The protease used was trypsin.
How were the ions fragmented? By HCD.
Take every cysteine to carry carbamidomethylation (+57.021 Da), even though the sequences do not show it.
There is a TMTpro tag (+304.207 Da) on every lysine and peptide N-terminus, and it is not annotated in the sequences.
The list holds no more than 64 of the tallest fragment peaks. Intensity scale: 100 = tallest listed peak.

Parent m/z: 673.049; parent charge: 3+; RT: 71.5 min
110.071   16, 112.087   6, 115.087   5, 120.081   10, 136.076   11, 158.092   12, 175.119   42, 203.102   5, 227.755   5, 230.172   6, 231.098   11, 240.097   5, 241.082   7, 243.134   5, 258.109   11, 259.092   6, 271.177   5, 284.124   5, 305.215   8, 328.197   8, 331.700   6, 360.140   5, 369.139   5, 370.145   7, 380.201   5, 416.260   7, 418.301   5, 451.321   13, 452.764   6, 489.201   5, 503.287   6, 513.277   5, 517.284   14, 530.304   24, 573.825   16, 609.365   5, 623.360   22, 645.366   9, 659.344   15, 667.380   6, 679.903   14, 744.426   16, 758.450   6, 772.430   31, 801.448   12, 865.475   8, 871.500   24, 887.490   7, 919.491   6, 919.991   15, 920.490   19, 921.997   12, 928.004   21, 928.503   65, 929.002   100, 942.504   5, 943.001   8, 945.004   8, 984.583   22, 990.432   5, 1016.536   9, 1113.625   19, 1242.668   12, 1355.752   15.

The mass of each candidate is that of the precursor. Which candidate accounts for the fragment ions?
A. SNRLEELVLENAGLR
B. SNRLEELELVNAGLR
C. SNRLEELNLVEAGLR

Chosen: A (SNRLEELVLENAGLR).

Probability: 99%
Peak assignments:
y1	175.119
y4	416.260
y5	530.304
y6	659.344
y7	772.430
y8	871.500
y9	984.583
y10	1113.625
y11	1242.668
y12	1355.752
b3++	331.700
b5++	452.764
b6++	517.284
b7++	573.825
b8++	623.360
b9++	679.903
b10++	744.426
b11++	801.448
b13++	865.475
y1-NH3	158.092
y2-NH3	271.177
y3-NH3	328.197
y5-NH3	513.277
b3-NH3	645.366
b4-NH3	758.450
b5-NH3	887.490
b6-NH3	1016.536
p-NH3+++	667.380
EE-CO internal	231.098
EE-H2O internal	241.082
LE internal	243.134
EE internal	259.092
imm. R-NH3	112.087
whole tag	305.215